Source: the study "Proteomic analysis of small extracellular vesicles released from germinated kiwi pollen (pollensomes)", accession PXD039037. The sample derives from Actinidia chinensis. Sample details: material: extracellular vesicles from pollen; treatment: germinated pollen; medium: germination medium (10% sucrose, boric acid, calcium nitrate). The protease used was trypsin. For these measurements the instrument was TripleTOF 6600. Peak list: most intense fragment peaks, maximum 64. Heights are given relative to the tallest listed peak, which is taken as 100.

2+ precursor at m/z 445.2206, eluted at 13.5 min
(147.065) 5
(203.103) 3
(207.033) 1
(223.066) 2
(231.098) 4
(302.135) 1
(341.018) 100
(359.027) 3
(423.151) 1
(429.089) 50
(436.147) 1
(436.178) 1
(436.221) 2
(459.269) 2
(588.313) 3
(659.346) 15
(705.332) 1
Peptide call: TEAEGNLR - 0.90
PTMs: none | Molecular formula: C35H60N12O15 | Calculated monoisotopic mass: 888.4301 Da | Mass error: -3.9 ppm | Share of listed intensity explained: 15% | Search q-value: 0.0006 | Precursor neutral mass: 888.427 Da
Peaks accounted for:
(147.065) 5 "n/a"
(203.103) 3 "a2"
(207.033) 1 "n/a"
(223.066) 2 "n/a"
(231.098) 4 "b2"
(302.135) 1 "b3"
(341.018) 100 "n/a"
(359.027) 3 "n/a"
(423.151) 1 "n/a"
(429.089) 50 "n/a"
(436.147) 1 "n/a"
(436.178) 1 "n/a"
(436.221) 2 "precursor-18^2"
(459.269) 2 "y4"
(588.313) 3 "y5"
(659.346) 15 "y6"
(705.332) 1 "n/a"